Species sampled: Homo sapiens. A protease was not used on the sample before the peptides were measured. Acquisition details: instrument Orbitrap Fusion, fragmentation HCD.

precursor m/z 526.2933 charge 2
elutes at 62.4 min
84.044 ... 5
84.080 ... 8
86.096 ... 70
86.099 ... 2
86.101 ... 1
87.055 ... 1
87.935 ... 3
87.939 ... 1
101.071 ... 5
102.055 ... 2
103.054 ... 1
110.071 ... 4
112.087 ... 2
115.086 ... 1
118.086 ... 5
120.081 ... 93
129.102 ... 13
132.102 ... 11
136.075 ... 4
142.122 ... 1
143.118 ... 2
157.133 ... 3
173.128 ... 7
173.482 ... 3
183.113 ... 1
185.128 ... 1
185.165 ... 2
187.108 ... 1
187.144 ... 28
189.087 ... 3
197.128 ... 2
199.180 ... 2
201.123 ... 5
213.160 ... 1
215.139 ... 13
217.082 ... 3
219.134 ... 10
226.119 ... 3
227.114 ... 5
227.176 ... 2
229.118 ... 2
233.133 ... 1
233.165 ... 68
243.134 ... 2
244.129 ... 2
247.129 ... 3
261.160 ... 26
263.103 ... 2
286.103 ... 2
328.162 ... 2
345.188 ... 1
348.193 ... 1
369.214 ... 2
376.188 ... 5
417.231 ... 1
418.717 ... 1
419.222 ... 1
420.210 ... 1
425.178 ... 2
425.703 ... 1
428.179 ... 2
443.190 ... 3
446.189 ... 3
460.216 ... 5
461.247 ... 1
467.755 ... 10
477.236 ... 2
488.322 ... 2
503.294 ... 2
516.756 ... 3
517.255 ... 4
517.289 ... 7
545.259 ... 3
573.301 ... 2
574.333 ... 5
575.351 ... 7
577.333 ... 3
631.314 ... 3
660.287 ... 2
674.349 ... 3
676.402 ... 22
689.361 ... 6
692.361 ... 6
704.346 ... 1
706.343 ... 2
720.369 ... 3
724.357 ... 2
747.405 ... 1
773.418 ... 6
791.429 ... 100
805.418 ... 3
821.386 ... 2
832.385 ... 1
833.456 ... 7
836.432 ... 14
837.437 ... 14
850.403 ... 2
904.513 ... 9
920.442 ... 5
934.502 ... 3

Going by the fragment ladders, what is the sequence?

The 2+ precursor at m/z 526.2933 corresponds to a neutral mass of 1050.572 Da.

y-ion series, C-terminus onward, starting at 19.018 (water plus a proton):
y1 118.086: +99.068 = V
y2 219.134: +101.048 = T
y4 488.322: +269.188 = a gap, perhaps L/I + R
y5 575.351: +87.029 = S
y6 676.402: +101.051 = T
y7 791.429: +115.027 = D
y8 904.513: +113.084 = L/I
Intact peptide (MH+) less the final y ion: 147.07 = F

Reading the b ions from the N-terminus, with a proton (1.007) as the start:
b2 261.160: +260.153 = a gap, perhaps F + L/I
b3 376.188: +115.028 = D
b4 477.236: +101.048 = T
b6 720.369: +243.133 = a gap, perhaps D + K, or R + S
b7 833.456: +113.087 = L/I
b8 934.502: +101.046 = T
The gap from the last b ion to the whole peptide (MH+, less water) is 99.07, which corresponds to V

Between the cleavages of b 720.369 and y 488.322, by the precursor mass: 156.10 = R

The spectrum is assigned to FIDTSRITV, calculated mass 1050.571 Da. These steps cannot tell L from I.

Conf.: 99%
Fragment matches: y(7) at 791.429 | imm. F at 120.081 | imm. L/I at 86.096 | a(2) at 233.165 | internal IT-CO at 187.144 | b(2) at 261.160 | y(6) at 676.402 | internal IT at 215.139 | b(8)++ at 467.755 | y(2) at 219.134 | y(8) at 904.513 | parent-H2O++ at 517.289 | y(5) at 575.351 | b(7) at 833.456 | y(7)-H2O at 773.418 | y(1) at 118.086 | y(2)-H2O at 201.123 | internal DTSR at 460.216 | b(3) at 376.188 | b(8) at 934.502 | b(6) at 720.369 | internal TS at 189.087 | internal DT at 217.082 | internal ID at 229.118 | imm. R-NH3 at 112.087 | y(4) at 488.322 | b(4) at 477.236 | internal IT-H2O at 197.128 | b(7)++ at 417.231 | internal TSR at 345.188 | a(3) at 348.193